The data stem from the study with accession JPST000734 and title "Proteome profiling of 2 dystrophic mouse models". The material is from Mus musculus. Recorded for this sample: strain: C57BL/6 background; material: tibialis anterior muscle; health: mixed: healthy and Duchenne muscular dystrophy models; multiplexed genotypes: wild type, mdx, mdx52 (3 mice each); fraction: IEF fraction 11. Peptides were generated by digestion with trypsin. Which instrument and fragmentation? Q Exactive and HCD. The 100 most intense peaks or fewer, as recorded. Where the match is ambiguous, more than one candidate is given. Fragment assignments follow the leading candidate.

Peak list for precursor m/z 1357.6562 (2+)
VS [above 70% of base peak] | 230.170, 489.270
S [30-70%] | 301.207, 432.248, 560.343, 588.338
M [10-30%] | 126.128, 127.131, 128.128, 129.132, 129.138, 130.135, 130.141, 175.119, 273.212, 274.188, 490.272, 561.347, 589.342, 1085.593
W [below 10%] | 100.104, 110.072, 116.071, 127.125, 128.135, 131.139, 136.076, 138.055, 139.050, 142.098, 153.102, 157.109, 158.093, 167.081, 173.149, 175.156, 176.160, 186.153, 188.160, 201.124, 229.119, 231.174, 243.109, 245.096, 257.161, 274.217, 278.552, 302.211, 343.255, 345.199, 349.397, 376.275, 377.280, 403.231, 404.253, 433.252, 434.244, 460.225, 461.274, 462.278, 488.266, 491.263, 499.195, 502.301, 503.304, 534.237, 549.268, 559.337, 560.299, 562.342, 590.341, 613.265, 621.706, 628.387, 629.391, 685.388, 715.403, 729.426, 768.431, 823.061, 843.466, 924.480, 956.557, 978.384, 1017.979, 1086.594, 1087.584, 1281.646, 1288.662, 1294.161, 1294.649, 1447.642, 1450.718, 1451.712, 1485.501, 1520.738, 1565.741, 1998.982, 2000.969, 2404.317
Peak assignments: [(175.119, "y1 +R"), (274.188, "y2 +V"), (403.231, "y3 +E"), (502.301, "y4 +V"), (729.426, "y6 +QV"), (843.466, "y7 +N"), (956.557, "y8 +I"), (1085.593, "y9 +E"), (1450.718, "y12 +YSD"), (1565.741, "y13 +D"), (301.207, "b1 +[TMT6plex]-A"), (432.248, "b2 +M"), (489.270, "b3 +G"), (588.338, "b4 +V"), (685.388, "b5 +P"), (157.109, "y1-H2O"), (158.093, "y1-NH3"), (257.161, "y2-NH3"), (768.431, "b6-CH4SO"), (273.212, "a1"), (404.253, "a2"), (461.274, "a3"), (560.343, "a4"), (201.124, "int(LD-CO)"), (229.119, "int(LD)"), (243.109, "int(NQ)"), (245.096, "int(PM[Oxidation])"), (136.076, "immonium Y"), (230.170, "tag ion"), (126.128, "reporter ion"), (127.125, "reporter ion"), (127.131, "reporter ion"), (128.128, "reporter ion"), (128.135, "reporter ion"), (129.132, "reporter ion"), (129.138, "reporter ion"), (130.135, "reporter ion"), (130.141, "reporter ion"), (131.139, "reporter ion"), (231.174, "tag ion isotope"), (274.217, "a1 isotope"), (302.211, "b1 isotope"), (433.252, "b2 isotope"), (462.278, "a3 isotope"), (490.272, "b3 isotope"), (503.304, "y4 isotope"), (561.347, "a4 isotope"), (589.342, "b4 isotope"), (590.341, "b4 2nd isotope"), (1086.594, "y9 isotope"), (1451.712, "y12 isotope")]
Top candidate: [TMT6plex]-AMGVPM[Oxidation]M[Oxidation]GLDYSDEINQVVEVR
Assignment confidence: secure
PTMs: a TMT 6/10/11-plex tag on the N-terminus, oxidation on M6 and oxidation on M7
Calculated monoisotopic mass: 2713.2964 Da
Mass error: +0.5 ppm
Backbone bonds with an ion: 15 of 21
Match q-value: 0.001
From protein: Pregnancy zone protein (Pzp, Q61838)
Protein positions: 719-740
Organism: Mus musculus
Neutral mass: 2713.298 Da
Residues whose order the peaks leave open: M6-L9, Y11-D13, Q17-V18